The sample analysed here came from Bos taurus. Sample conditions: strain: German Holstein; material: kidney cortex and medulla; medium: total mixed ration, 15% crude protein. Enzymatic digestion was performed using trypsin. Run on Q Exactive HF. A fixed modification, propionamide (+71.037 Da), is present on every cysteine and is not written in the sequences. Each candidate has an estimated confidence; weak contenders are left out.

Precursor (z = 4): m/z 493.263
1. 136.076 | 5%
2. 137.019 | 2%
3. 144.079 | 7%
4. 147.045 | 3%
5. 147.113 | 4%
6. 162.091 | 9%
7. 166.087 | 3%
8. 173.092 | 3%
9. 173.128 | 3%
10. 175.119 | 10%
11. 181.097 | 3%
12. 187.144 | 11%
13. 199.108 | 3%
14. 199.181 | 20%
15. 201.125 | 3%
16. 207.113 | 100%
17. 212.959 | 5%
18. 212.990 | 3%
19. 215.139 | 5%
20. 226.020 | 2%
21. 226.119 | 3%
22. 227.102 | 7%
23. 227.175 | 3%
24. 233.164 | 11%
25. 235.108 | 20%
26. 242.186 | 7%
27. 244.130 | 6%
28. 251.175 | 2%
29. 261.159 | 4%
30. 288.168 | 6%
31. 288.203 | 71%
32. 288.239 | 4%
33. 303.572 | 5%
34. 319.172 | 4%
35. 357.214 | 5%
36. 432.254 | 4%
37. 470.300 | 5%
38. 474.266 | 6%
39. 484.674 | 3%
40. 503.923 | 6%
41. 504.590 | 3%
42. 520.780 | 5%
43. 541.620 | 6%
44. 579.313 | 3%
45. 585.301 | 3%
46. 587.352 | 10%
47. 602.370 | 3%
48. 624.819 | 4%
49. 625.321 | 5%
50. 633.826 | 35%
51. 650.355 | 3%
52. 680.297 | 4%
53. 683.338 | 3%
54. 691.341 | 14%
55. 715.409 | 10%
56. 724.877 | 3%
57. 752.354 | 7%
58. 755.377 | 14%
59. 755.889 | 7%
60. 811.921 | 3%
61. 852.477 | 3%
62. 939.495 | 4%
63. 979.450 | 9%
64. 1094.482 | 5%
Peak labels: y1 = 175.12; y2 = 288.20; y4 = 474.27; y5 = 587.35; y6 = 715.41; y7 = 852.48; y8 = 939.50; y9^2+ = 520.78; y10^2+ = 585.30; y11^2+ = 633.83; y12^2+ = 691.34; y13^2+ = 755.38; y13^3+ = 503.92; y14^2+ = 811.92; y14^3+ = 541.62; y15^3+ = 579.31; b2 = 235.11; y11-H2O^2+ = 624.82; y11-NH3^2+ = 625.32; b12-H2O^2+ = 683.34; a2 = 207.11; PE-CO internal = 199.11; LL-CO internal = 199.18; PE internal = 227.10; LL internal = 227.18; FL-CO internal = 233.16; LK internal = 242.19; KD internal = 244.13; FL internal = 261.16; LKD internal = 357.21; LLKD internal = 470.30; PETSHQ internal = 680.30
Top candidate: SFLLKDPETSHQLADLR, confident, 99%
PTMs: none; Bonds covered: 14 of 16; Observed mass: 1969.023 Da